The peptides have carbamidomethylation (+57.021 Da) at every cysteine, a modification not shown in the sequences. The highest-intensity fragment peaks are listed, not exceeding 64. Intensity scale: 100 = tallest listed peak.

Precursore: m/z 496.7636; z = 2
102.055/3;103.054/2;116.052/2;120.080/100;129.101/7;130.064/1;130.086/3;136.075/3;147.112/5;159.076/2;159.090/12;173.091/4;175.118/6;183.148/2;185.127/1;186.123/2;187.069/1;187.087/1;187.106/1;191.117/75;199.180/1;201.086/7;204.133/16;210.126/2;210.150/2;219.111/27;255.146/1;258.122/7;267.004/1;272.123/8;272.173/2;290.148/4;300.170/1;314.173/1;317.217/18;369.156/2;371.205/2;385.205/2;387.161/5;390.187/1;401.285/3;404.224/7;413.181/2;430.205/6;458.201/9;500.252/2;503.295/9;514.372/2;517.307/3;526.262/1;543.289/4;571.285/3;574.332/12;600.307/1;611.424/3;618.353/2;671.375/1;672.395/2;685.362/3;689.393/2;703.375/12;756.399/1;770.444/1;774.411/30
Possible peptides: {"AFAEAWLGK": "99%"}
Modifications: none
Error: -0.1 ppm
Backbone bonds with an ion: 7 of 8
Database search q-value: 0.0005
Assignments:
102.055/3 immonium E;103.054/2 ?;116.052/2 ?;120.080/100 immonium F;129.101/7 y1-H2O;130.064/1 ?;130.086/3 y1-NH3;136.075/3 ?;147.112/5 y1;159.076/2 ?;159.090/12 immonium W;173.091/4 internal-AE-CO;175.118/6 ?;183.148/2 ?;185.127/1 ?;186.123/2 y2-H2O;187.069/1 ?;187.087/1 ?;187.106/1 y2-NH3;191.117/75 a2;199.180/1 ?;201.086/7 internal-AE;204.133/16 y2;210.126/2 ?;210.150/2 ?;219.111/27 b2;255.146/1 ?;258.122/7 internal-AW;267.004/1 ?;272.123/8 internal-AEA;272.173/2 internal-WL-CO;290.148/4 b3;300.170/1 internal-WL;314.173/1 ?;317.217/18 y3;369.156/2 internal-EAW-H2O;371.205/2 internal-AWL;385.205/2 ?;387.161/5 internal-EAW;390.187/1 ?;401.285/3 ?;404.224/7 ?;413.181/2 ?;430.205/6 ?;458.201/9 internal-AEAW;500.252/2 ?;503.295/9 y4;514.372/2 ?;517.307/3 ?;526.262/1 ?;543.289/4 ?;571.285/3 ?;574.332/12 y5;600.307/1 ?;611.424/3 ?;618.353/2 ?;671.375/1 ?;672.395/2 ?;685.362/3 y6-H2O;689.393/2 ?;703.375/12 y6;756.399/1 y7-H2O;770.444/1 ?;774.411/30 y7

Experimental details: The digestion used trypsin. The peptides were measured on Q Exactive HF-X.